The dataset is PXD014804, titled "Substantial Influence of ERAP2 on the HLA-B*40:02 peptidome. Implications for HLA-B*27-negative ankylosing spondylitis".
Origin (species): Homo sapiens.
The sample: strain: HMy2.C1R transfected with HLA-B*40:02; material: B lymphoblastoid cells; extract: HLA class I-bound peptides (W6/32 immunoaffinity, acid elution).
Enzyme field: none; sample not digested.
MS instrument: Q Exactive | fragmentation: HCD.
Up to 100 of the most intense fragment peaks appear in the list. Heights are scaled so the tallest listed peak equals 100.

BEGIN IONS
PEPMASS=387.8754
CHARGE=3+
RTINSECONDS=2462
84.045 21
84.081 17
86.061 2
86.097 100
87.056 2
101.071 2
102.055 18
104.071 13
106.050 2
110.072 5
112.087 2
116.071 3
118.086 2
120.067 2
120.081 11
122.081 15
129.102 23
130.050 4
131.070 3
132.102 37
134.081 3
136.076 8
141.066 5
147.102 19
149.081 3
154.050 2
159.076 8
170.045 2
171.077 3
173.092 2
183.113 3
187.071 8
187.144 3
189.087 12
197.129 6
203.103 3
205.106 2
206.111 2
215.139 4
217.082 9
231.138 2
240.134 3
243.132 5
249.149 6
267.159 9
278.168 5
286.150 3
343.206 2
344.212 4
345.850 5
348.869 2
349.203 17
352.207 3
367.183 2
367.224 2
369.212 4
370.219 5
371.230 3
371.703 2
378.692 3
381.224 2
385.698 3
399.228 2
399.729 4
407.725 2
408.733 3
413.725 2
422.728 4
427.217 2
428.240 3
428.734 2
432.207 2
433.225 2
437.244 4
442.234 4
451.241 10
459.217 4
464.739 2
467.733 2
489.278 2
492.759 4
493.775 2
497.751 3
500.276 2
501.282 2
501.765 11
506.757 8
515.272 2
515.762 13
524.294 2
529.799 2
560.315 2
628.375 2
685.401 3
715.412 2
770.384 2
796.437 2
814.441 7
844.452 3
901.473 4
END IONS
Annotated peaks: y1 +L (132.102) | b2 +SE (217.082) | b3 2+ +K (173.092) | b4 +R (501.282) | b6 +TL (715.412) | b7 +E (844.452) | b7 2+ (422.728) | b8 +G (901.473) | b8 2+ (451.241) | b9 2+ +E (515.762) | y2-H2O (243.132) | b6-H2O 2+ (349.203) | b7-H2O 2+ (413.725) | b8-H2O 2+ (442.234) | b9-H2O 2+ (506.757) | a2 (189.087) | imm E-H2O (84.045) | imm K-NH3 (84.081) | imm L/I (86.097) | imm E (102.055) | imm R-NH3 (112.087)
Top hit: SEKRTLEGEL
Est. probability: 0.99
PTMs: none
Elemental formula: C48H84N14O19
Error: +0.6 ppm
Backbone bonds with an ion: 7 of 9
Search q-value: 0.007
Protein: Prelamin-A/C (LMNA, P02545)
Residues whose order the peaks leave open: S1-E2, T5-L6